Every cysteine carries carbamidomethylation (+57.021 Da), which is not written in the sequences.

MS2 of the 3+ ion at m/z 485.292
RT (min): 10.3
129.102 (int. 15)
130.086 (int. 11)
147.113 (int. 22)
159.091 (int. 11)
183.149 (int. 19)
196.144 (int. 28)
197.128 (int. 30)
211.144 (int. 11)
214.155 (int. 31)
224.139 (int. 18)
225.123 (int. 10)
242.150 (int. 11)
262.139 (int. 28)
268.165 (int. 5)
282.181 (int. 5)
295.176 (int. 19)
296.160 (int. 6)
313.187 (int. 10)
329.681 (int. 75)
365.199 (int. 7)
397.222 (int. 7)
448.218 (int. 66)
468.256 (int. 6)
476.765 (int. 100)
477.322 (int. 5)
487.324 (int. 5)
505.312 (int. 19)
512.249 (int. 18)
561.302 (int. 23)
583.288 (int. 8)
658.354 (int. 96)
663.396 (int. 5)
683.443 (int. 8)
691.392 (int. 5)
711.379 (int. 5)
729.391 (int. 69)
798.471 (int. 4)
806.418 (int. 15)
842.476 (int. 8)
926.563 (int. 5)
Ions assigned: 147.113 = y(1) | 487.324 = y(4) | 683.443 = y(6) | 798.471 = y(7) | 926.563 = y(8) | 129.102 = y(1)-18 | 130.086 = y(1)-17 | 268.165 = b(3)-18
Candidates, best first:
  ATLEIKDPVVQIK, probability 90%
Molecular formula: C66H116N16O20; Explained intensity: 9%; Bond coverage: 5 of 12; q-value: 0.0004; Observed mass: 1452.854 Da

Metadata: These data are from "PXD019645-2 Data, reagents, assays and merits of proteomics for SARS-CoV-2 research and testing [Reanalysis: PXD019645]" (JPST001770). The peptides result from digestion with trypsin. Instrument = Orbitrap Fusion Lumos.